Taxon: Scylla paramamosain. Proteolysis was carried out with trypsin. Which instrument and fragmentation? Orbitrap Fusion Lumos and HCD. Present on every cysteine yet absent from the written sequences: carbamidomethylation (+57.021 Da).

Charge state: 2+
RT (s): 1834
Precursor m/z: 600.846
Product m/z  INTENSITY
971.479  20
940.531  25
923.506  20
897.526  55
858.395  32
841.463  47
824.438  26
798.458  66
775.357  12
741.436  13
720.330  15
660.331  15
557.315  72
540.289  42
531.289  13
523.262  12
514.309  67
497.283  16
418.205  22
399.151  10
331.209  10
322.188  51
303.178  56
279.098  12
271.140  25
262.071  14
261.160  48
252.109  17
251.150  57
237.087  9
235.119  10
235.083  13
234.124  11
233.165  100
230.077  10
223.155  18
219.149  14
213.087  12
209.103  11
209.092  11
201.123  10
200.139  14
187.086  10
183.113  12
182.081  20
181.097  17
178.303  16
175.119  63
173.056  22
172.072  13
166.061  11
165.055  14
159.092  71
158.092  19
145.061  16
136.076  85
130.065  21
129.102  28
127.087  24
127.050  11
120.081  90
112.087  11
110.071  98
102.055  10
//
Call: LFVGNIPK(+43.01)NR
How sure: probable, 85%
Modifications: carbamylation on K8; Formula: C54H89N17O14; Share of listed intensity explained: 34%; Bonds covered: 6 of 9; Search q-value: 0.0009; From protein: RRM domain-containing protein (O3P69_001046, A0AAW0UPR3); Residues: 300-309; Taxon: Scylla paramamosain; Precursor neutral mass: 1199.677 Da
Ion assignments:
mz,ion
112.087,immonium R-NH3
120.081,immonium F
158.092,y1-NH3
175.119,y1
233.165,a2
261.160,b2
271.140,internal-VGN
531.289,b5
540.289,y4-NH3
557.315,y4
741.436,b7
824.438,y7-NH3
841.463,y7
923.506,y8-NH3
940.531,y8